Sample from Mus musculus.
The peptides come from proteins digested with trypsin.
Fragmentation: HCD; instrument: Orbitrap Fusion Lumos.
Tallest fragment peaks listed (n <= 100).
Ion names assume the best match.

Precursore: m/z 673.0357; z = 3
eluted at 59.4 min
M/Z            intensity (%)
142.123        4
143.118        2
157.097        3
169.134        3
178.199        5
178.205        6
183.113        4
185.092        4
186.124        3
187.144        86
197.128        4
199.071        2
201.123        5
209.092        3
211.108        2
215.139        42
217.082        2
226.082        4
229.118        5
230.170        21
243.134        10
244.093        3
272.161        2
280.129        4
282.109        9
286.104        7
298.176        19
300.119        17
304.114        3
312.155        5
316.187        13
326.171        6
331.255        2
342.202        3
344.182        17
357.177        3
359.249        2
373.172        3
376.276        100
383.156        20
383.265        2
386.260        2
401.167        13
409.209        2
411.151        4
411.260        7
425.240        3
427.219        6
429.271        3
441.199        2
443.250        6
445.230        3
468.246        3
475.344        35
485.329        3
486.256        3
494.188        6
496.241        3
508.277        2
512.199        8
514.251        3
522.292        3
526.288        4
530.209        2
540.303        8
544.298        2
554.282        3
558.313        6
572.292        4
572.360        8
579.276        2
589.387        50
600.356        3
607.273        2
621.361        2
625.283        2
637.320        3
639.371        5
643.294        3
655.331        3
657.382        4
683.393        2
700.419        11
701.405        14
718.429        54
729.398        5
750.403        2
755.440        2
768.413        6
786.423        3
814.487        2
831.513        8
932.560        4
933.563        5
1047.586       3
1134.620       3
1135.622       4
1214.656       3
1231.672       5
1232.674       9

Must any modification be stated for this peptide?
Yes: a TMT 6/10/11-plex tag on K16.

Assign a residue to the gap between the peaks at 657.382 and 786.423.
A residue mass of 129.043, that of glutamate (E), matches the observed gap of 129.041.

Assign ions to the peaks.
y1 (376.276), y2 (475.344), y3 (589.387), y4 (718.429), y5 (831.513), y6 (932.560), y7 (1047.586), y8 (1134.620), y9 (1231.672), b2 (215.139), b3 (316.187), b4 (429.271), b5 (558.313), b6 (657.382), b7 (786.423), y1-NH3 (359.249), y3-NH3 (572.360), y4-H2O (700.419), y4-NH3 (701.405), y5-NH3 (814.487), y9-NH3 (1214.656), b2-H2O (197.128), b3-H2O (298.176), b4-H2O (411.260), b5-H2O (540.303), b6-H2O (639.371), b7-H2O (768.413), a2 (187.144), internal PS-CO (157.097), internal PS (185.092), internal DT-H2O (199.071), internal EV-CO (201.123), internal EV-H2O (211.108), internal DT (217.082), internal EN-H2O (226.082), internal EV (229.118), internal LE (243.134), internal EN (244.093), internal PSD-H2O (282.109), internal SDT-H2O (286.104), internal PSD (300.119), internal SDT (304.114), internal VEP (326.171), internal LEV (342.202), internal TLE (344.182), internal IEN (357.177), internal PSDT (401.167), internal TLEV (443.250), internal PSDTI (514.251), internal PSDTIE (643.294), intact tag (230.170), y6 13C (933.563), y8 13C (1135.622)

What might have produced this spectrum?
TITLEVEPSDTIENVK(+229.16) - 99%

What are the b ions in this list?
b2, b3, b4, b5, b6 and b7.